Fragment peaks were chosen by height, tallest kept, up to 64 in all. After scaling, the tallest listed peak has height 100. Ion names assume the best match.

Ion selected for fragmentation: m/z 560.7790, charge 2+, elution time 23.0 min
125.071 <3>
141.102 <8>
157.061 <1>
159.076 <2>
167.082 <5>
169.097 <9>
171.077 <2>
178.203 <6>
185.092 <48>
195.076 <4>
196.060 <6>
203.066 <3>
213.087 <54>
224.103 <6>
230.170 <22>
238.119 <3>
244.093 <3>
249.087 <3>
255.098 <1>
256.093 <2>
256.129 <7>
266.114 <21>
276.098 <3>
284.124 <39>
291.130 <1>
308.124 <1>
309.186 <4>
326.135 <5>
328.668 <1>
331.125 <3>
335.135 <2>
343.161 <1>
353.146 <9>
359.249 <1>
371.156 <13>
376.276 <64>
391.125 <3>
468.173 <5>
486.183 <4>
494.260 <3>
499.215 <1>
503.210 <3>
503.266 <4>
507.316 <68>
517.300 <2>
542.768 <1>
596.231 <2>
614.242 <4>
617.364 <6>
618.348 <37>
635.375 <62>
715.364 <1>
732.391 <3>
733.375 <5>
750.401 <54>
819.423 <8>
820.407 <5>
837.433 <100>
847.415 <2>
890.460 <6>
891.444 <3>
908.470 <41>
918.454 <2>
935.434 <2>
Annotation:
* 376.276 = y1
* 507.316 = y2
* 635.375 = y3
* 750.401 = y4
* 837.433 = y5
* 908.470 = y6
* 503.266 = y7++
* 213.087 = b2
* 284.124 = b3
* 371.156 = b4
* 486.183 = b5
* 614.242 = b6
* 359.249 = y1-NH3
* 617.364 = y3-H2O
* 618.348 = y3-NH3
* 732.391 = y4-H2O
* 733.375 = y4-NH3
* 819.423 = y5-H2O
* 820.407 = y5-NH3
* 890.460 = y6-H2O
* 891.444 = y6-NH3
* 494.260 = y7-H2O++
* 195.076 = b2-H2O
* 266.114 = b3-H2O
* 353.146 = b4-H2O
* 468.173 = b5-H2O
* 596.231 = b6-H2O
* 185.092 = a2
* 256.129 = a3
* 343.161 = a4
* 141.102 = internal PA-CO
* 159.076 = internal AS
* 169.097 = internal PA
* 203.066 = internal SD
* 244.093 = internal DQ
* 331.125 = internal SDQ
* 499.215 = internal PASDQ
* 230.170 = whole tag
Interpretation: DPASDQMK[TMT6plex]
ID confidence: firm, 99%
Alternatives: nothing close
PTMs: a TMT 6/10/11-plex tag on K8 | Elemental formula: C43[13C]4H78N11[15N]O17S

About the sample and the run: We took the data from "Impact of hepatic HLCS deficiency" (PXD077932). Taxon: Mus musculus. The protein sample was treated with trypsin for digestion. Run on Orbitrap Fusion Lumos, fragmented with HCD.